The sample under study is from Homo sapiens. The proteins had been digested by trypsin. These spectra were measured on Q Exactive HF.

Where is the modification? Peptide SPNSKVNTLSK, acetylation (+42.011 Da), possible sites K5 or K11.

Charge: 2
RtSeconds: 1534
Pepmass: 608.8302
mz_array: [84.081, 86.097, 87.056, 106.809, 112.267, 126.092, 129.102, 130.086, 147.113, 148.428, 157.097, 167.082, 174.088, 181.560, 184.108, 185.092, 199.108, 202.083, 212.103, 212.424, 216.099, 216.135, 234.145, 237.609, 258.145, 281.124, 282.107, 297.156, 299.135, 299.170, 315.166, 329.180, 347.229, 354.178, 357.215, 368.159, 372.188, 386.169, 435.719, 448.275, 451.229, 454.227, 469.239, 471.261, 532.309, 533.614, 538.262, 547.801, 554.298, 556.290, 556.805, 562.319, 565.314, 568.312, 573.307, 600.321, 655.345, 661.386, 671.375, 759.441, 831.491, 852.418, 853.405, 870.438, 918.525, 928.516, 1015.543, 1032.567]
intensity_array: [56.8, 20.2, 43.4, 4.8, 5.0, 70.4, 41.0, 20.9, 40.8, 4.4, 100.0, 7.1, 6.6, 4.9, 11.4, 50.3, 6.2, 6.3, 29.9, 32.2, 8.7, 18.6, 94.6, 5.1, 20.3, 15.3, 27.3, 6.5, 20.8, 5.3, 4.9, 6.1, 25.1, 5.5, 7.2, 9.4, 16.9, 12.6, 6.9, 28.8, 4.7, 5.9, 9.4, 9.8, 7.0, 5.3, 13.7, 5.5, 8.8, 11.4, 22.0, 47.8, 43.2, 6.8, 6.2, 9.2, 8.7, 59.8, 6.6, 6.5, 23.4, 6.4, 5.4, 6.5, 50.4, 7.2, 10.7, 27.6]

The site is K5, and the peptide is written SPNSK[Acetyl]VNTLSK. A modification at K5 accounts for y2 at 234.145, y5 at 562.319 and y6 at 661.386, whereas one at K11 does not.

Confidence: very high
Fragment matches: Imm-K-NH3 at 84.081; Imm-L/I at 86.097; Imm-N at 87.056; Imm-K(ac)-NH3 at 126.092; y1-H2O at 129.102; y1-NH3 at 130.086; y1 at 147.113; a2 at 157.097; b2-H2O at 167.082; int. NS-CO at 174.088; int. PN-CO at 184.108; b2 at 185.092; int. NS at 202.083; int. PN at 212.103; int. NT at 216.099; y2-H2O at 216.135; y2 at 234.145; int. SK[Acetyl] at 258.145; b3-H2O at 281.124; b3-NH3 at 282.107; int. VNT-H2O at 297.156; b3 at 299.135; int. VNT at 315.166; int. NTL at 329.180; y3 at 347.229; int. NSK[Acetyl]-H2O at 354.178; int. SK[Acetyl]V at 357.215; b4-H2O at 368.159; int. NSK[Acetyl] at 372.188; b4 at 386.169; b8²⁺ at 435.719; y4 at 448.275; int. PNSK[Acetyl] at 469.239; b5-H2O at 538.262; y10-NH3²⁺ at 556.805; y5 at 562.319; y10²⁺ at 565.314; int. PNSK[Acetyl]V at 568.312; p-NH3²⁺ at 600.321; b6 at 655.345; y6 at 661.386; y7 at 831.491; b8-H2O at 852.418; b8-NH3 at 853.405; b8 at 870.438; y8 at 918.525; y9-NH3 at 1015.543; y9 at 1032.567